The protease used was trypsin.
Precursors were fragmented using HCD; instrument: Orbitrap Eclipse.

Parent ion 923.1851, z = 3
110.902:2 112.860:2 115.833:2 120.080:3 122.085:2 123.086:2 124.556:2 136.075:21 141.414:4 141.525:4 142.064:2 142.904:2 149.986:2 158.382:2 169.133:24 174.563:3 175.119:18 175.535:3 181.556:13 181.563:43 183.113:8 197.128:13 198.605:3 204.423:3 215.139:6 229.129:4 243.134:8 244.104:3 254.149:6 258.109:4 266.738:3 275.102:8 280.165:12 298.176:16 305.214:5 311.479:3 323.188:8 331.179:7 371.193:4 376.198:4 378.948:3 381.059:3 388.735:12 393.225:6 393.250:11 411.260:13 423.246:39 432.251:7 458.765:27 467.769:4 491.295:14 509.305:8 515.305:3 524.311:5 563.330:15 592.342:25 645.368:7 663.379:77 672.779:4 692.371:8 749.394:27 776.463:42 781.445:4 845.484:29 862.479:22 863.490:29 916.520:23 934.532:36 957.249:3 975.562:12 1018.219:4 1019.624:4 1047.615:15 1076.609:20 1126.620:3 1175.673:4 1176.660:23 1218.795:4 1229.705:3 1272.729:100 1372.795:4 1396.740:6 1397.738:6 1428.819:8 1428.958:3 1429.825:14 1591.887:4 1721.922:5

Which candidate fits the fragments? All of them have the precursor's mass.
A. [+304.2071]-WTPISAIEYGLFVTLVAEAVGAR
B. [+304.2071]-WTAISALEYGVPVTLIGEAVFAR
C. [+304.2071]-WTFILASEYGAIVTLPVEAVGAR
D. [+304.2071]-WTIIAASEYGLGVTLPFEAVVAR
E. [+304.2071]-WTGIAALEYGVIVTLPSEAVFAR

B.

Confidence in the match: 99%
Marked peaks: 175.119 -> y1; 393.225 -> y3; 563.330 -> y5; 692.371 -> y6; 749.394 -> y7; 862.479 -> y8; 975.562 -> y9; 1076.609 -> y10; 1175.673 -> y11; 1272.729 -> y12; 1428.819 -> y14; 1591.887 -> y15; 491.295 -> b1; 592.342 -> b2; 663.379 -> b3; 776.463 -> b4; 863.490 -> b5; 934.532 -> b6; 1047.615 -> b7; 1176.660 -> b8; 1396.740 -> b10; 229.129 -> y2-NH3; 376.198 -> y3-NH3; 645.368 -> b3-H2O; 845.484 -> b5-H2O; 916.520 -> b6-H2O; 1019.624 -> a7; 169.133 -> internal-VP-CO; 197.128 -> internal-VP; 215.139 -> internal-TL; 243.134 -> internal-LE; 254.149 -> internal-GVP; 258.109 -> internal-GEA; 280.165 -> internal-PVT-H2O; 298.176 -> internal-PVT; 371.193 -> internal-IGEA; 411.260 -> internal-PVTL; 120.080 -> imm F; 136.075 -> imm Y; 305.214 -> tag ion; 1397.738 -> b10 13C